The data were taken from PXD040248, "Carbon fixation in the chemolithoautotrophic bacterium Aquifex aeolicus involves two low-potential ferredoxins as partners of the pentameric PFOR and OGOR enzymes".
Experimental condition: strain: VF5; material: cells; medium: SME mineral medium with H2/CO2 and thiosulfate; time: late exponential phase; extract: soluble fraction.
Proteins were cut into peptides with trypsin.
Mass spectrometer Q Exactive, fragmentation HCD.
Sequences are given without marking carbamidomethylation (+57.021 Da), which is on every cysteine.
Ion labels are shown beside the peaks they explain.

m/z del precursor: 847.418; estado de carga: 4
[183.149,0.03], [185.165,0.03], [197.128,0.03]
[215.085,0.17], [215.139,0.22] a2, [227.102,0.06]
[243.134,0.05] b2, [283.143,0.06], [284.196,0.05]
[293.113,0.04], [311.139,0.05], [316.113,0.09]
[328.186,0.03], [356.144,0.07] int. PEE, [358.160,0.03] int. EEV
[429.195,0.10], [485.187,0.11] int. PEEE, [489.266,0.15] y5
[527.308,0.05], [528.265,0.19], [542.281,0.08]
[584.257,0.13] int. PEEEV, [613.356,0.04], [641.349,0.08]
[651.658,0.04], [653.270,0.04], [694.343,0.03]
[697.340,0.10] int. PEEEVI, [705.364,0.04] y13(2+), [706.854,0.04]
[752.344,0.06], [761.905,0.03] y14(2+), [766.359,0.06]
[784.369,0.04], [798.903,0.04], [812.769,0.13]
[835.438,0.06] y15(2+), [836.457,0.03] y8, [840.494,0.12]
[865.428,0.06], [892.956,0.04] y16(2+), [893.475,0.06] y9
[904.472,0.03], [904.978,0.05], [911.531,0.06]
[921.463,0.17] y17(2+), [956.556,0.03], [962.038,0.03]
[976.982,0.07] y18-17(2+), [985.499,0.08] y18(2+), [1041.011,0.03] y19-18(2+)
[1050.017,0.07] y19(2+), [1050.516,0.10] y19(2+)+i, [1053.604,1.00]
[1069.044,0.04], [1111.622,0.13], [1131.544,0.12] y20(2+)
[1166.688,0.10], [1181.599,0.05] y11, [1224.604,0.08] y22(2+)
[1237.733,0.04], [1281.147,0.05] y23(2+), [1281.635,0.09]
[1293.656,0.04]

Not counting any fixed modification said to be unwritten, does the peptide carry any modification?
No, nothing to report.

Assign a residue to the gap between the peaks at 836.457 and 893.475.
With a residue mass of 57.021, glycine (G) matches the gap of 57.018.

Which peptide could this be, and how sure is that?
EIPEEEVISVYEQGDFIDLCKGPHLPSTGK, secure
Further peaks fit a co-eluting peptide: VLDEALPGDNIGVLLR, 2+, precursor 847.48. Ions: b3 328.186, b5 528.265, b6 641.349, y9 956.556, y10 1053.604, y11 1166.688